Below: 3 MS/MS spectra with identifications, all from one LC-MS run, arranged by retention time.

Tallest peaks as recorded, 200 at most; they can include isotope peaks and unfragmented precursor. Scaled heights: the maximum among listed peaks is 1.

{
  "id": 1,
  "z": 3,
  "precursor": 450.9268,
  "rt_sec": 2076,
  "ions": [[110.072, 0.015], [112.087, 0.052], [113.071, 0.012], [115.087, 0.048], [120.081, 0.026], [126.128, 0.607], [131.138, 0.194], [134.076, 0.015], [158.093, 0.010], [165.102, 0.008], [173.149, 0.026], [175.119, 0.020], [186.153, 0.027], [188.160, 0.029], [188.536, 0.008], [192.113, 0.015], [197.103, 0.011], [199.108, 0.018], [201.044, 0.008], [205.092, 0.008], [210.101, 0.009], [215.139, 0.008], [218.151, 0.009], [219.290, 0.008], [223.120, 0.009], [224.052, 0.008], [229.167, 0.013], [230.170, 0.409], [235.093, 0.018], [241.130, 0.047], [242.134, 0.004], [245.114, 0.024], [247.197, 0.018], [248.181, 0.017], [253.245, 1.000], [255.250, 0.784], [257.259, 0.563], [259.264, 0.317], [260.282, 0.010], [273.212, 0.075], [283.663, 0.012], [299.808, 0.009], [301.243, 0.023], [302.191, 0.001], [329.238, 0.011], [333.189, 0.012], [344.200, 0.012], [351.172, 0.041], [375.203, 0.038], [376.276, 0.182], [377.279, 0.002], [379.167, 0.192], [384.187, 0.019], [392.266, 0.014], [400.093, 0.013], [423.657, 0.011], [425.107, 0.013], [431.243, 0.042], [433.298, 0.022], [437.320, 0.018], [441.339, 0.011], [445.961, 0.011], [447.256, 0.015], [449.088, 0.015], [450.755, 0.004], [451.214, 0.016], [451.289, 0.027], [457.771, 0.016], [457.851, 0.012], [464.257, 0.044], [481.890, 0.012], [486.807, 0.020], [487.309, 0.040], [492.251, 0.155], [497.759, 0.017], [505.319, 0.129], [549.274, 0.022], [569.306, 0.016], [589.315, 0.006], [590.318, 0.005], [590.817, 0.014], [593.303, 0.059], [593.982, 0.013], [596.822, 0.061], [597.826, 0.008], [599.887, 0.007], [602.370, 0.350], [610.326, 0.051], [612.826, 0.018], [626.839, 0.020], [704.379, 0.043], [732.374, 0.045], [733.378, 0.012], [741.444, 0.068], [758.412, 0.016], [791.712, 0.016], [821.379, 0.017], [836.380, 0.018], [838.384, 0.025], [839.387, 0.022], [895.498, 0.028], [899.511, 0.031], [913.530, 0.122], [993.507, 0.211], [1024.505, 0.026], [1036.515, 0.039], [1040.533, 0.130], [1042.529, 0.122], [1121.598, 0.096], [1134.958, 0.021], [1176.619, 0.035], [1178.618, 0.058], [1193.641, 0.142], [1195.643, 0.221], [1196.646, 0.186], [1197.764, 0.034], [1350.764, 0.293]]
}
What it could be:
1. [+229.1629]-C[+45.9877]LTRPEK[+229.1629] (probable)
Protein: Annexin (KIW84_022274, A0A9D4YC37)
Location: 238-244
Marked peaks: [(112.09, "imm. R-NH3"), (126.13, "tag reporter"), (131.14, "tag reporter"), (230.17, "cleaved tag"), (351.17, "a1"), (375.20, "b4^2+"), (376.28, "y1"), (377.28, "y1 13C"), (379.17, "b1"), (464.26, "a2"), (486.81, "y6^2+"), (487.31, "y2-H2O"), (492.25, "b2"), (505.32, "y2"), (593.30, "b3"), (602.37, "y3"), (732.37, "b4-NH3"), (733.38, "b4-NH3 13C"), (741.44, "y4-NH3"), (1350.76, "p")]

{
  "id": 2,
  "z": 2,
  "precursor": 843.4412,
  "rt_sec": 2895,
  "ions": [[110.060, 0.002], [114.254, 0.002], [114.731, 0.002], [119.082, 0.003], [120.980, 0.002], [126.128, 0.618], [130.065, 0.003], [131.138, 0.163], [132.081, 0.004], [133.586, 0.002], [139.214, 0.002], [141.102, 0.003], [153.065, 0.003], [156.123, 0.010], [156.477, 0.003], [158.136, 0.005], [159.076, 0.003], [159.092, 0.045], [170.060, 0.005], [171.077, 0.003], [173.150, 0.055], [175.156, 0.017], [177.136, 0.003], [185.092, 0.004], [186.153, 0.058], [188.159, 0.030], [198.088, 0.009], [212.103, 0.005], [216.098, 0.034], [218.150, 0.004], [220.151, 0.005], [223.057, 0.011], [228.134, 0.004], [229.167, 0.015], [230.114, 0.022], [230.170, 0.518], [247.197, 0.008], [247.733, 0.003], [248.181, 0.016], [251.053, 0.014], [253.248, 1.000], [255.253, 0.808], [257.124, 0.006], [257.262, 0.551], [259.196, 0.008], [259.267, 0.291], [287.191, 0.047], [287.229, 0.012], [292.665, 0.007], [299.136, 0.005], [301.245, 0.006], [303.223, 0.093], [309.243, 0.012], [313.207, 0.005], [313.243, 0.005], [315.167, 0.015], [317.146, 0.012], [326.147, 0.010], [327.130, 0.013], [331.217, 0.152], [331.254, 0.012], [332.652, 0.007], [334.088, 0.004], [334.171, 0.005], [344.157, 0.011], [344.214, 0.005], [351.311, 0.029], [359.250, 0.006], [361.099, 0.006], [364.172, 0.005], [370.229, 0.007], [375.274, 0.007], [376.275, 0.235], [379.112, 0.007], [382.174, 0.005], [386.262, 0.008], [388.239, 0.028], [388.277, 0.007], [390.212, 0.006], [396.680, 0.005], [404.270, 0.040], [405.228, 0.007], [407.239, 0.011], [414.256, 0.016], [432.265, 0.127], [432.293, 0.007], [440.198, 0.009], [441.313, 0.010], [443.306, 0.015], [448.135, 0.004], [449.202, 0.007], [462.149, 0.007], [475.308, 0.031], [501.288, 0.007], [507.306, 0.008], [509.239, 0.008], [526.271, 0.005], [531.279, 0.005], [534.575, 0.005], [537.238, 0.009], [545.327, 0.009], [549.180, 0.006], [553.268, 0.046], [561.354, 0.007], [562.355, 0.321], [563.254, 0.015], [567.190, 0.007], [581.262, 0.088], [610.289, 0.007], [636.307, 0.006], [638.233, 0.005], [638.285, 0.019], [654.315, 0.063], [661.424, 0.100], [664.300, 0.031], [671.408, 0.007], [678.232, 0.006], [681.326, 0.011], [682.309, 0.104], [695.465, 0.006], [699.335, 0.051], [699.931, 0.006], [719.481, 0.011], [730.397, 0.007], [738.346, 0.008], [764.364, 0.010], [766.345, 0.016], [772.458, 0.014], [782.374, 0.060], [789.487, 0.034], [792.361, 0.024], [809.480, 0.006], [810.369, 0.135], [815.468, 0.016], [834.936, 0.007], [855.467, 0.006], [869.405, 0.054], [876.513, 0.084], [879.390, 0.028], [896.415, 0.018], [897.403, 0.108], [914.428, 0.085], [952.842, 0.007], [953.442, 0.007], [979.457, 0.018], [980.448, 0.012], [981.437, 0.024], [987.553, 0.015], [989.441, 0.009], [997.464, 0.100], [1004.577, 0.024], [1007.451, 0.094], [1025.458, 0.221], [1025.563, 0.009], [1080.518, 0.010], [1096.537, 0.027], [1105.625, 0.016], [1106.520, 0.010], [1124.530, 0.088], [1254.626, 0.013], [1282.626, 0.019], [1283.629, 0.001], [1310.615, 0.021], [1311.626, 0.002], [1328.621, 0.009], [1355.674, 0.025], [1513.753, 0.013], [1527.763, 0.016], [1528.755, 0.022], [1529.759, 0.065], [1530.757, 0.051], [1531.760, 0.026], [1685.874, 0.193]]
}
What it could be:
1. [+229.1629]-TTC[+45.9877]TQSQVWK[+229.1629] (probable)
Protein: Uncharacterized protein (KIW84_013360, A0A9D5BK51)
Location: 112-121
Marked peaks: [(126.13, "tag reporter"), (131.14, "tag reporter"), (159.09, "imm. W"), (230.17, "cleaved tag"), (299.14, "int. TQS-H2O"), (303.22, "a1"), (315.17, "int. SQV"), (317.15, "int. TQS"), (326.15, "int. QSQ-H2O"), (331.22, "b1"), (344.16, "int. QSQ"), (359.25, "y1-NH3"), (361.10, "int. C[+45.9877]TQ-H2O"), (376.28, "y1"), (379.11, "int. C[+45.9877]TQ"), (404.27, "a2"), (414.26, "b2-H2O"), (432.27, "b2"), (545.33, "y2-NH3"), (553.27, "a3"), (562.36, "y2"), (563.25, "b3-H2O"), (581.26, "b3"), (654.32, "a4"), (661.42, "y3"), (664.30, "b4-H2O"), (682.31, "b4"), (772.46, "y4-NH3"), (782.37, "a5"), (789.49, "y4"), (792.36, "b5-H2O"), (810.37, "b5"), (834.94, "p-NH3^2+"), (869.41, "a6"), (876.51, "y5"), (879.39, "b6-H2O"), (897.40, "b6"), (987.55, "y6-NH3"), (997.46, "a7"), (1004.58, "y6"), (1007.45, "b7-H2O"), (1025.46, "b7"), (1096.54, "a8"), (1105.63, "y7"), (1106.52, "b8-H2O"), (1124.53, "b8"), (1254.63, "y8"), (1310.62, "b9"), (1311.63, "b9 13C"), (1355.67, "y9"), (1685.87, "p")]

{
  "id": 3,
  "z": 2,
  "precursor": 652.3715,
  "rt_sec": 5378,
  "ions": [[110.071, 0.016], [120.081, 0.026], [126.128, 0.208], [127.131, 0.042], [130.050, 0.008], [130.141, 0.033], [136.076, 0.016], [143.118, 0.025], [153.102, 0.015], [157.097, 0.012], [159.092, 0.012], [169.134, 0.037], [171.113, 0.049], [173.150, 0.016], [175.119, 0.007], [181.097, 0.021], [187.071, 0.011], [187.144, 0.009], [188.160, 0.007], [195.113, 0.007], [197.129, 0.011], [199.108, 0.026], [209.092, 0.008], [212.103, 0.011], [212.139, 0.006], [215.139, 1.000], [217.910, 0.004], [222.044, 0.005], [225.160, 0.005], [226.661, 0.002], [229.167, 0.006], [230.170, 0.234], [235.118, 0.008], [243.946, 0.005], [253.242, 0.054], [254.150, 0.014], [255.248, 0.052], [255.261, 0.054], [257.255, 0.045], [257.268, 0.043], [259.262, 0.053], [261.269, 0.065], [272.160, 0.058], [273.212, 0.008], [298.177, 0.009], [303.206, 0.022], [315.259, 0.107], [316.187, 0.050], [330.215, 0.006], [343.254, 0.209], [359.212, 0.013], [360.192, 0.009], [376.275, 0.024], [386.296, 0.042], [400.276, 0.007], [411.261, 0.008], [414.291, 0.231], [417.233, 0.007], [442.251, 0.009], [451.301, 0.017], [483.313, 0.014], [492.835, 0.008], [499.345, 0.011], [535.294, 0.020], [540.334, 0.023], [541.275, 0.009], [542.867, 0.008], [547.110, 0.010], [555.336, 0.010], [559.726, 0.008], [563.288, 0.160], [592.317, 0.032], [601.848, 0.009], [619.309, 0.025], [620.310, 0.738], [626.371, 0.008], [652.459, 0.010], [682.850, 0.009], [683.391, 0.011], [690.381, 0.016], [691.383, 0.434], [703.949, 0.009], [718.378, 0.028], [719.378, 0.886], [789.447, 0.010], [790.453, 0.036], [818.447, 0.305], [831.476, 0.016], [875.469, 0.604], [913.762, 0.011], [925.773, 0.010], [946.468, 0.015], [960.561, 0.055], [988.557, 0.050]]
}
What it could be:
1. [+229.1629]-LAC[+45.9877]GVVGLTPV (probable)
Marked peaks: [(126.13, "tag reporter"), (127.13, "tag reporter"), (130.14, "tag reporter"), (143.12, "int. GL-CO"), (157.10, "int. GV"), (171.11, "int. GL"), (181.10, "int. TP-H2O"), (197.13, "y2-H2O"), (199.11, "int. TP"), (215.14, "y2"), (230.17, "cleaved tag"), (254.15, "int. GLT-H2O"), (272.16, "int. GLT"), (298.18, "y3-H2O"), (315.26, "a1"), (316.19, "y3"), (343.25, "b1"), (386.30, "a2"), (411.26, "y4-H2O"), (414.29, "b2"), (535.29, "a3"), (563.29, "b3"), (592.32, "a4"), (620.31, "b4"), (691.38, "a5"), (719.38, "b5"), (790.45, "a6"), (818.45, "b6"), (875.47, "b7"), (960.56, "a8"), (988.56, "b8")]

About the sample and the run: The sample derives from Lathyrus oleraceus subsp. oleraceus. Experimental condition: material: seed protein isolate. The proteins underwent trypsin digestion. Which instrument? Q Exactive.